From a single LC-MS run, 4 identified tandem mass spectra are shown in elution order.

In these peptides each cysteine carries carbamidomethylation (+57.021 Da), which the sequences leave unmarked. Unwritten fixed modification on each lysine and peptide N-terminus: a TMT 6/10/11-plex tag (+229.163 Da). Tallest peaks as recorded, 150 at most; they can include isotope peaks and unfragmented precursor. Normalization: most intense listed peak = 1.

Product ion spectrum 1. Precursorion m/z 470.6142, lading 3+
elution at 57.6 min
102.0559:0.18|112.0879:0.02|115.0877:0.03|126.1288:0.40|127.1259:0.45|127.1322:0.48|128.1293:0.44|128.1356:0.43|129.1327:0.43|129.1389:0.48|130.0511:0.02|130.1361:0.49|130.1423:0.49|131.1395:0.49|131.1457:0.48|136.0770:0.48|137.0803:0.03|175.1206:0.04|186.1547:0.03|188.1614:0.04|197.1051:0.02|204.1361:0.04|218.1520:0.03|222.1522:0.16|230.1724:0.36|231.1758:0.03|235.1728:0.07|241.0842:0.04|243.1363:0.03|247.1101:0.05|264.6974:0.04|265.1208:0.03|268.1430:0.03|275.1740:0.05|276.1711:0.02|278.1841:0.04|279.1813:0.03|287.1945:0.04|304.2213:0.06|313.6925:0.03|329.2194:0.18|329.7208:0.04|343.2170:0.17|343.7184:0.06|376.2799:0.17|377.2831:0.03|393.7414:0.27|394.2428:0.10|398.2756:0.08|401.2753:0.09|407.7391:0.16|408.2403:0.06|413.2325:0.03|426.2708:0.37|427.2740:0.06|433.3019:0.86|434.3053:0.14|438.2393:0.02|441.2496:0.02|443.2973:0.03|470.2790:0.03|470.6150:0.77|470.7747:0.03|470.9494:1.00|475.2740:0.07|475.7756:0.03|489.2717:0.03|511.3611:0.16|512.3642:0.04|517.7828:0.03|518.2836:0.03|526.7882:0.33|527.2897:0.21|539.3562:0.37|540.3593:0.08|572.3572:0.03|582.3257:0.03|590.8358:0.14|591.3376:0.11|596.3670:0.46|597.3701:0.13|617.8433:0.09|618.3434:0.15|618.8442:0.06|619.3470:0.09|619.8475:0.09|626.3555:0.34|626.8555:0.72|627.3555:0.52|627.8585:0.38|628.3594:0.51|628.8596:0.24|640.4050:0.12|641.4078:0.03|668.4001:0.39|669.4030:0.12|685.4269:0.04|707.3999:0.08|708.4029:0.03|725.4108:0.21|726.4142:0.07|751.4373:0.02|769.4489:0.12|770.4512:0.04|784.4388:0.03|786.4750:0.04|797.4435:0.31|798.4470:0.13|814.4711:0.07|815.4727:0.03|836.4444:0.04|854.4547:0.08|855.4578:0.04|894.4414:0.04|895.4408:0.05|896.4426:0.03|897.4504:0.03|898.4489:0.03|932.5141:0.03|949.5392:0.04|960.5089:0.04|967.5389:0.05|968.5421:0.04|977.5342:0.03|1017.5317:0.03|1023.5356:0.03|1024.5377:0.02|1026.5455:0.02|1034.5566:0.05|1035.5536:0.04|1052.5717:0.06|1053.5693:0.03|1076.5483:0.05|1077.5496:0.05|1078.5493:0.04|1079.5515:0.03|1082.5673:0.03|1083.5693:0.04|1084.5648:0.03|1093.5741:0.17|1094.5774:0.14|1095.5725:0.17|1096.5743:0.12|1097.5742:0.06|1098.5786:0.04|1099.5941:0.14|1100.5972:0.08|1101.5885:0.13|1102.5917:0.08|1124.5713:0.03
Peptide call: GRLEEYGK
Reliability: secure
Close rivals: n/a
Calculated mass: 1408.8080 Da
Mass error: +9.0 ppm
Explained peaks: 376.2799 [y1] | 433.3019 [y2] | 596.3670 [y3] | 725.4108 [y4] | 854.4547 [y5] | 967.5389 [y6] | 287.1945 [b1] | 443.2973 [b2] | 222.1522 [b2²⁺] | 685.4269 [b4] | 343.2170 [b4²⁺] | 814.4711 [b5] | 407.7391 [b5²⁺] | 977.5342 [b6] | 489.2717 [b6²⁺] | 1034.5566 [b7] | 517.7828 [b7²⁺] | 707.3999 [y4-H2O] | 836.4444 [y5-H2O] | 426.2708 [b2-NH3] | 539.3562 [b3-NH3] | 668.4001 [b4-NH3] | 797.4435 [b5-NH3] | 960.5089 [b6-NH3] | 1017.5317 [b7-NH3] | 786.4750 [a5] | 949.5392 [a6] | 470.6150 [p³⁺] | 243.1363 [internal LE] | 102.0559 [immonium E] | 112.0879 [immonium R-NH3] | 136.0770 [immonium Y] | 230.1724 [intact tag] | 126.1288 [reporter] | 127.1259 [reporter] | 127.1322 [reporter] | 128.1293 [reporter] | 128.1356 [reporter] | 129.1327 [reporter] | 129.1389 [reporter] | 130.1361 [reporter] | 130.1423 [reporter] | 131.1395 [reporter] | 131.1457 [reporter] | 137.0803 [immonium Y 13C] | 231.1758 [intact tag 13C] | 343.7184 [b4²⁺ 13C] | 377.2831 [y1 13C] | 408.2403 [b5²⁺ 13C] | 427.2740 [b2-NH3 13C] | 434.3053 [y2 13C] | 470.9494 [p³⁺ 13C] | 518.2836 [b7²⁺ 13C] | 540.3593 [b3-NH3 13C] | 597.3701 [y3 13C] | 669.4030 [b4-NH3 13C] | 708.4029 [y4-H2O 13C] | 726.4142 [y4 13C] | 798.4470 [b5-NH3 13C] | 815.4727 [b5 13C] | 855.4578 [y5 13C] | 968.5421 [y6 13C] | 1035.5536 [b7 13C]

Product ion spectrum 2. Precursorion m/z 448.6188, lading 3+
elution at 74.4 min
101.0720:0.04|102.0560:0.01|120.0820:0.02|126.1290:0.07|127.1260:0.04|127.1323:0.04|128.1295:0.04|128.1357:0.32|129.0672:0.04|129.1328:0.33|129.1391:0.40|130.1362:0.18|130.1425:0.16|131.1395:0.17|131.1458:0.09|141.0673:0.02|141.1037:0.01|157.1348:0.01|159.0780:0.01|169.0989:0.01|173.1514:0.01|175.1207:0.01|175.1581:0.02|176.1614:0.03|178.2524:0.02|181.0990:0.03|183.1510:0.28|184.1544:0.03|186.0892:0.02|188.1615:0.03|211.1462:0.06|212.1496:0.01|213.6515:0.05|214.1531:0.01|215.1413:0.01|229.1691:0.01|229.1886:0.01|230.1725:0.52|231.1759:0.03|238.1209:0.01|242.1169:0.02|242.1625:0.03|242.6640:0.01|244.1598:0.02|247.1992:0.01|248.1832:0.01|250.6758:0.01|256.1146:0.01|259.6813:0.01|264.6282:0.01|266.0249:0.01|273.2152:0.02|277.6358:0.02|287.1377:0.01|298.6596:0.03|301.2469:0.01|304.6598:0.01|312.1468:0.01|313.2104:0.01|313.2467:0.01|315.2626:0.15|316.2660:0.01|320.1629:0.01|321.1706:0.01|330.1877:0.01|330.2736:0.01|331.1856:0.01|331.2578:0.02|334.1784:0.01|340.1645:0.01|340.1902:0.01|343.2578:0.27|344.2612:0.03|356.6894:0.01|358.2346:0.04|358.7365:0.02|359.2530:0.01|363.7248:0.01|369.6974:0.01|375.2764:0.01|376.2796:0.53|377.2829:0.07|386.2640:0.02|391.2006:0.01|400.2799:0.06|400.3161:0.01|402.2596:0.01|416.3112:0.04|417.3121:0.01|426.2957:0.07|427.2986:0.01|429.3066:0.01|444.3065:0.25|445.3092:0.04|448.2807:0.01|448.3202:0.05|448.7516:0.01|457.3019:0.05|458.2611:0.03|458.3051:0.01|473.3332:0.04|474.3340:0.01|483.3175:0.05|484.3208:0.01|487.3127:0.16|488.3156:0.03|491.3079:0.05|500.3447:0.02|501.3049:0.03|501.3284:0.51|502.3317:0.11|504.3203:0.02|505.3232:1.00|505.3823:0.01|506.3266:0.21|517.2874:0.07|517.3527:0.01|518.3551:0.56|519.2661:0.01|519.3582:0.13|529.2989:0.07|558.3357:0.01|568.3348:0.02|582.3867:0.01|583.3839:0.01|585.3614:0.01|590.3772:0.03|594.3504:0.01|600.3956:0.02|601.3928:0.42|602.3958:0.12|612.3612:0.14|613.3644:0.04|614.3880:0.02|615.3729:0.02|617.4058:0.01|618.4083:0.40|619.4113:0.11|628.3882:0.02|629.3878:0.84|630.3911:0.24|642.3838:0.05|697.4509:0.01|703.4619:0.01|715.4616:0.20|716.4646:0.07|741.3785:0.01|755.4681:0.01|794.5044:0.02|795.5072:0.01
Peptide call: LTGQPLEK
Reliability: secure
Close rivals: n/a
Calculated mass: 1342.8226 Da
Mass error: +8.9 ppm
Explained peaks: 376.2796 [y1] | 505.3232 [y2] | 618.4083 [y3] | 715.4616 [y4] | 358.2346 [y4²⁺] | 501.3049 [y7²⁺] | 343.2578 [b1] | 444.3065 [b2] | 501.3284 [b3] | 629.3878 [b4] | 359.2530 [y1-NH3] | 487.3127 [y2-H2O] | 244.1598 [y2-H2O²⁺] | 600.3956 [y3-H2O] | 697.4509 [y4-H2O] | 426.2957 [b2-H2O] | 483.3175 [b3-H2O] | 612.3612 [b4-NH3] | 315.2626 [a1] | 416.3112 [a2] | 473.3332 [a3] | 601.3928 [a4] | 141.0673 [internal TG-H2O] | 159.0780 [internal TG] | 183.1510 [internal PL-CO] | 186.0892 [internal GQ] | 211.1462 [internal PL] | 287.1377 [internal TGQ] | 340.1902 [internal PLE] | 101.0720 [immonium Q] | 102.0560 [immonium E] | 230.1725 [intact tag] | 126.1290 [reporter] | 127.1260 [reporter] | 127.1323 [reporter] | 128.1295 [reporter] | 128.1357 [reporter] | 129.1328 [reporter] | 129.1391 [reporter] | 130.1362 [reporter] | 130.1425 [reporter] | 131.1395 [reporter] | 131.1458 [reporter] | 184.1544 [internal PL-CO 13C] | 212.1496 [internal PL 13C] | 231.1759 [intact tag 13C] | 316.2660 [a1 13C] | 344.2612 [b1 13C] | 358.7365 [y4²⁺ 13C] | 377.2829 [y1 13C] | 417.3121 [a2 13C] | 427.2986 [b2-H2O 13C] | 445.3092 [b2 13C] | 474.3340 [a3 13C] | 484.3208 [b3-H2O 13C] | 488.3156 [y2-H2O 13C] | 502.3317 [b3 13C] | 506.3266 [y2 13C] | 602.3958 [a4 13C] | 613.3644 [b4-NH3 13C] | 619.4113 [y3 13C] | 630.3911 [b4 13C] | 716.4646 [y4 13C]

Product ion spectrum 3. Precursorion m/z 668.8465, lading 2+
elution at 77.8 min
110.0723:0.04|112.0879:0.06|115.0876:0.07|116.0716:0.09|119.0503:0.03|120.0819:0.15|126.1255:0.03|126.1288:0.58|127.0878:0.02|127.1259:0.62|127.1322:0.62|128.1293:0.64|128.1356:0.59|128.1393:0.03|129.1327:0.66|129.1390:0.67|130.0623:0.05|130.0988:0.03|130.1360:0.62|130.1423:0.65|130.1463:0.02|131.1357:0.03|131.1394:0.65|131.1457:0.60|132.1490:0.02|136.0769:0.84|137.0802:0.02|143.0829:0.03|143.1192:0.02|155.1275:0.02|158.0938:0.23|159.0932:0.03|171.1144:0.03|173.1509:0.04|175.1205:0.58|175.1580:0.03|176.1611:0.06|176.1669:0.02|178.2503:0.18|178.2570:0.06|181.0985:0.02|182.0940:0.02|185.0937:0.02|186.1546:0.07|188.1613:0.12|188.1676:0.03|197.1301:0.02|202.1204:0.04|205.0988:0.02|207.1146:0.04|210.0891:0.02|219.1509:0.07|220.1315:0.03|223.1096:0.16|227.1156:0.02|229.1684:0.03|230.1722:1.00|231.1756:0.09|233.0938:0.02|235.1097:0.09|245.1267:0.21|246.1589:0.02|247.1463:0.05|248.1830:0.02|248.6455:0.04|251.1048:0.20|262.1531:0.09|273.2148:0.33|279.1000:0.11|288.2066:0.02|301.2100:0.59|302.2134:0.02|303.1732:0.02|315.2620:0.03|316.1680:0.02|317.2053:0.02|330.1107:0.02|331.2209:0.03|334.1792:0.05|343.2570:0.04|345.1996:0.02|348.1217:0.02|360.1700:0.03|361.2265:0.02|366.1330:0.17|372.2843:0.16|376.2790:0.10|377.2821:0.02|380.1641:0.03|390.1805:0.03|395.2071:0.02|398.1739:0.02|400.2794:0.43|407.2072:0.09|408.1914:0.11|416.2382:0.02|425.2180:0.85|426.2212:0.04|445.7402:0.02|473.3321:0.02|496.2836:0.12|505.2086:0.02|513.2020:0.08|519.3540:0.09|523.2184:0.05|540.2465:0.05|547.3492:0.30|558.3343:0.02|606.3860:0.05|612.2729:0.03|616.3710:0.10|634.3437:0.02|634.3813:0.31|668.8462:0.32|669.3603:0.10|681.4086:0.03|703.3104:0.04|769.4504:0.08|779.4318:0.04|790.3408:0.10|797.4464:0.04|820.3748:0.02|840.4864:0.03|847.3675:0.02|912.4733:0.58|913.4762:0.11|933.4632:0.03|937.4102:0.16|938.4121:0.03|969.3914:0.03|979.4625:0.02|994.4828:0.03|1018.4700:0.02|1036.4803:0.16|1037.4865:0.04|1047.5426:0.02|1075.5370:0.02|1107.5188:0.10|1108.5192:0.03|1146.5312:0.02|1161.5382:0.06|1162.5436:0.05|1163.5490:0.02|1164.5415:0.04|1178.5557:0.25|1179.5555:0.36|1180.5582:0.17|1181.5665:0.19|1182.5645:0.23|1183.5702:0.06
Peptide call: AVFSYDYSR
Reliability: secure
Close rivals: n/a
Calculated mass: 1335.6662 Da
Mass error: +9.2 ppm
Explained peaks: 175.1205 [y1] | 262.1531 [y2] | 425.2180 [y3] | 540.2465 [y4] | 703.3104 [y5] | 790.3408 [y6] | 937.4102 [y7] | 1036.4803 [y8] | 301.2100 [b1] | 400.2794 [b2] | 547.3492 [b3] | 634.3813 [b4] | 797.4464 [b5] | 912.4733 [b6] | 1075.5370 [b7] | 158.0938 [y1-NH3] | 245.1267 [y2-NH3] | 407.2072 [y3-H2O] | 408.1914 [y3-NH3] | 523.2184 [y4-NH3] | 1018.4700 [y8-H2O] | 616.3710 [b4-H2O] | 779.4318 [b5-H2O] | 273.2148 [a1] | 372.2843 [a2] | 519.3540 [a3] | 606.3860 [a4] | 769.4504 [a5] | 1047.5426 [a7] | 668.8462 [p²⁺] | 207.1146 [internal FS-CO] | 219.1509 [internal VF-CO] | 223.1096 [internal SY-CO] | 233.0938 [internal SY-H2O] | 235.1097 [internal FS] | 247.1463 [internal VF] | 251.1048 [internal SY] | 279.1000 [internal YD] | 316.1680 [internal VFS-H2O] | 334.1792 [internal VFS] | 348.1217 [internal SYD-H2O] | 366.1330 [internal SYD] | 380.1641 [internal FSY-H2O] | 398.1739 [internal FSY] | 513.2020 [internal FSYD] | 112.0879 [immonium R-NH3] | 120.0819 [immonium F] | 136.0769 [immonium Y] | 230.1722 [intact tag] | 126.1255 [reporter] | 126.1288 [reporter] | 127.1259 [reporter] | 127.1322 [reporter] | 128.1293 [reporter] | 128.1356 [reporter] | 128.1393 [reporter] | 129.1327 [reporter] | 129.1390 [reporter] | 130.1360 [reporter] | 130.1423 [reporter] | 130.1463 [reporter] | 131.1357 [reporter] | 131.1394 [reporter] | 131.1457 [reporter] | 132.1490 [reporter 13C] | 137.0802 [immonium Y 13C] | 231.1756 [intact tag 13C] | 302.2134 [b1 13C] | 426.2212 [y3 13C] | 913.4762 [b6 13C] | 938.4121 [y7 13C] | 1037.4865 [y8 13C]

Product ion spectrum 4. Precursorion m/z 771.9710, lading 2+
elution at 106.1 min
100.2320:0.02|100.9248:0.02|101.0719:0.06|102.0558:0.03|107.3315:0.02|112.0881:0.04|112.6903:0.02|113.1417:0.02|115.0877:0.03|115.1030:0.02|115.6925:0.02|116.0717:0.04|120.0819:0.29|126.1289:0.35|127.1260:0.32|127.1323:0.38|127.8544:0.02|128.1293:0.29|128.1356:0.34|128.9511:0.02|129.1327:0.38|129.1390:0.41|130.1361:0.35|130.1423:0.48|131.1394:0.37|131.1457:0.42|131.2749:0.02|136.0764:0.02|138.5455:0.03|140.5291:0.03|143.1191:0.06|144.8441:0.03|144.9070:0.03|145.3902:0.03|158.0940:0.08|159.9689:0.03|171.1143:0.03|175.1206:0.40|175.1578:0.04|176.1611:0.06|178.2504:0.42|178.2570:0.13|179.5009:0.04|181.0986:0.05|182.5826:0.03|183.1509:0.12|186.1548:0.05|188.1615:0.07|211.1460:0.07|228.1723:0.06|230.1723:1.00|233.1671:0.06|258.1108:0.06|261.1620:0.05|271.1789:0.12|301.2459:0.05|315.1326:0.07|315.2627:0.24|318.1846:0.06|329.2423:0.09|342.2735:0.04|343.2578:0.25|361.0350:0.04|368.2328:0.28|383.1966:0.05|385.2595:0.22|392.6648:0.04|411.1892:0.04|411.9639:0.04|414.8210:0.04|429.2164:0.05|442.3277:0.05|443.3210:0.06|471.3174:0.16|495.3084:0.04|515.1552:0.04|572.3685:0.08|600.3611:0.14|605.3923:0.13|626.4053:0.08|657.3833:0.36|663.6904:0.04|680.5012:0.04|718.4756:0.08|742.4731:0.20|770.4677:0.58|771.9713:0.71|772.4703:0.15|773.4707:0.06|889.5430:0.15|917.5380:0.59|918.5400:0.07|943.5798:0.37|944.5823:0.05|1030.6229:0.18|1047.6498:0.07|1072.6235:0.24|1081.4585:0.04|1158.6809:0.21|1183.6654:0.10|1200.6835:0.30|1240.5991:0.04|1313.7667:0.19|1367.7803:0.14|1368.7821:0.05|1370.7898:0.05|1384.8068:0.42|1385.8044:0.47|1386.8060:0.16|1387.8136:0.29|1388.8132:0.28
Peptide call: LQEGLFLQPLR
Reliability: secure
Close rivals: n/a
Calculated mass: 1541.9133 Da
Mass error: +9.2 ppm
Explained peaks: 175.1206 [y1] | 385.2595 [y3] | 626.4053 [y5] | 943.5798 [y8] | 1072.6235 [y9] | 1200.6835 [y10] | 343.2578 [b1] | 471.3174 [b2] | 600.3611 [b3] | 657.3833 [b4] | 917.5380 [b6] | 1030.6229 [b7] | 1158.6809 [b8] | 158.0940 [y1-NH3] | 271.1789 [y2-NH3] | 368.2328 [y3-NH3] | 495.3084 [y4-H2O] | 1183.6654 [y10-NH3] | 315.2627 [a1] | 443.3210 [a2] | 572.3685 [a3] | 889.5430 [a6] | 771.9713 [p²⁺] | 143.1191 [internal GL-CO] | 171.1143 [internal GL] | 183.1509 [internal PL-CO] | 211.1460 [internal PL] | 233.1671 [internal LF-CO] | 258.1108 [internal QE] | 261.1620 [internal LF] | 315.1326 [internal QEG] | 318.1846 [internal GLF] | 101.0719 [immonium Q] | 102.0558 [immonium E] | 112.0881 [immonium R-NH3] | 120.0819 [immonium F] | 230.1723 [intact tag] | 126.1289 [reporter] | 127.1260 [reporter] | 127.1323 [reporter] | 128.1293 [reporter] | 128.1356 [reporter] | 129.1327 [reporter] | 129.1390 [reporter] | 130.1361 [reporter] | 130.1423 [reporter] | 131.1394 [reporter] | 131.1457 [reporter] | 772.4703 [p²⁺ 13C] | 918.5400 [b6 13C] | 944.5823 [y8 13C]

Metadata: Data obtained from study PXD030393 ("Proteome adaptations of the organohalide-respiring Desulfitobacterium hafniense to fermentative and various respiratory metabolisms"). Sample source (organism): Desulfitobacterium hafniense DCB-2. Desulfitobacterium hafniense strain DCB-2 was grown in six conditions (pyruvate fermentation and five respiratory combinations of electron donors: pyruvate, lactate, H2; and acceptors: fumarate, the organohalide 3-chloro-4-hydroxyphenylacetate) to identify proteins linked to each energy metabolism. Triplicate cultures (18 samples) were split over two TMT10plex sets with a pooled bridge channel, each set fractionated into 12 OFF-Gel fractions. Protein digestion was performed with trypsin. Fragment spectra were generated by HCD and measured on Orbitrap Fusion Lumos.